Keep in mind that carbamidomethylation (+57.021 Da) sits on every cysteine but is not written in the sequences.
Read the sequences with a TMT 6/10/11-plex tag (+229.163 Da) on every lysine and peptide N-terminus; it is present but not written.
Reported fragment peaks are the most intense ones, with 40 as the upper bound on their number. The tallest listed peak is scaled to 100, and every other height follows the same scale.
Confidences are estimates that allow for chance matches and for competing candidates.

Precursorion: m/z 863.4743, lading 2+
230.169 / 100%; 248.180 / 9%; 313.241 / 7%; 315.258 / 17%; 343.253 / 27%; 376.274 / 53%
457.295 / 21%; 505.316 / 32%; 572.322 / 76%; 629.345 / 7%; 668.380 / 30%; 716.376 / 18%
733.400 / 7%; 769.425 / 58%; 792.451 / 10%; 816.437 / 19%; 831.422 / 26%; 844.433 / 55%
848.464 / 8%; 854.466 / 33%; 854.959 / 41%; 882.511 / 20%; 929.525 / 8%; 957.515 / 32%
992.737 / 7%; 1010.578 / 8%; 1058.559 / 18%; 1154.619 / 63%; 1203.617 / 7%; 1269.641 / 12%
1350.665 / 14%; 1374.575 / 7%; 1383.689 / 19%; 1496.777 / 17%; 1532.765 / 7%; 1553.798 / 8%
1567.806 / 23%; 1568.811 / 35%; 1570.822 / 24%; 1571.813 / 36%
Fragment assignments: 230.169 [cleaved tag], 572.322 [b(3)], 1154.619 [y(8)], 769.425 [y(4)], 844.433 [b(6)], 376.274 [y(1)], 854.959 [prec-17^2], 854.466 [prec-18^2], 505.316 [y(2)], 957.515 [b(7)], 668.380 [y(3)], 343.253 [b(1)], 457.295 [b(2)], 882.511 [y(5)], 1383.689 [y(10)], 816.437 [a(6)], 1058.559 [b(8)], 716.376 [b(5)], 315.258 [a(1)], 1350.665 [b(10)], 1269.641 [y(9)], 929.525 [a(7)], 1203.617 [b(9)-18], 629.345 [b(4)]
Possible sequences: {"LNDGSQITYEK": 0.99}
Formula: C70[13C]8H126N16[15N]2O25
Explained intensity: 77%
Observed mass: 1724.934 Da
Order not fixed by the main ion series: none

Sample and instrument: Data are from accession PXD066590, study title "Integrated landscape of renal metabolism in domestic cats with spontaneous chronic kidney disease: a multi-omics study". The sample derives from Felis catus. Experimental condition: material: kidney cortex. The proteins underwent trypsin digestion. Analysis was carried out on Orbitrap Fusion Lumos.